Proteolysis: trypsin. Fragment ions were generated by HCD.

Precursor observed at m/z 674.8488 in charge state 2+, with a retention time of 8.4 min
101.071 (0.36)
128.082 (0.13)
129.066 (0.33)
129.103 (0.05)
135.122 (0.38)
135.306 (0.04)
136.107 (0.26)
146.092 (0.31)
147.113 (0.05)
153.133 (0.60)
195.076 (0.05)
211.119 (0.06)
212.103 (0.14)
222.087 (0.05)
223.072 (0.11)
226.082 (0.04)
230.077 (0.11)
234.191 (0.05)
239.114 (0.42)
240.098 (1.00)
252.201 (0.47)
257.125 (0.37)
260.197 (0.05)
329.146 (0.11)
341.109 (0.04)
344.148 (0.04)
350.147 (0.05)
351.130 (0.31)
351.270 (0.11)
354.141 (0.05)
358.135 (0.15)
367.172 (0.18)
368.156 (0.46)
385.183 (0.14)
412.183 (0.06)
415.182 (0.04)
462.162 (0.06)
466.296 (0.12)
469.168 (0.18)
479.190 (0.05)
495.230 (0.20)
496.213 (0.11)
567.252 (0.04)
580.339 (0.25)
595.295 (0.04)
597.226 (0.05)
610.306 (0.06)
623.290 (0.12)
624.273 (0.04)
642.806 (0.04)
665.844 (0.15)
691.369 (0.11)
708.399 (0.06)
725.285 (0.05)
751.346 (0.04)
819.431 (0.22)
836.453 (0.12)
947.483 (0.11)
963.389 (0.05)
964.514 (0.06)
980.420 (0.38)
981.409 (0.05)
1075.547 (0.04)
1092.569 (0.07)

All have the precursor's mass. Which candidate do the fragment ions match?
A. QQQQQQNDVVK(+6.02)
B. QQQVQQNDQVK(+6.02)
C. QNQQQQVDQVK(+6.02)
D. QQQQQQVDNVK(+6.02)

Candidate A. Looking at matched b and y ions, we get 11 for A, 6 for B, 2 for C and 9 for D.

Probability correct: 99%
Marked peaks: b2-NH3 = 240.098; y1 = 153.133; y2 = 252.201; b3-NH3 = 368.156; b2-H2O = 239.114; b8-H2O = 980.420; y1-H2O = 135.122; b2 = 257.125; a1 = 101.071; y1-NH3 = 136.107; y5 = 580.339; y7-NH3 = 819.431; b4-H2O = 495.230; b3-H2O = 367.172; int(QND) = 358.135; precursor-H2O^2+ = 665.844; b3 = 385.183; y7 = 836.453; y4 = 466.296; b5-H2O = 623.290; y6-NH3 = 691.369; int(NDV) = 329.146; int(ND) = 230.077; y3 = 351.270; b4-NH3 = 496.213; y8-NH3 = 947.483; y9 = 1092.569; y6 = 708.399; y8 = 964.514; b8-NH3 = 981.409; y2-H2O = 234.191; y9-NH3 = 1075.547; b6-H2O = 751.346; b5-NH3 = 624.273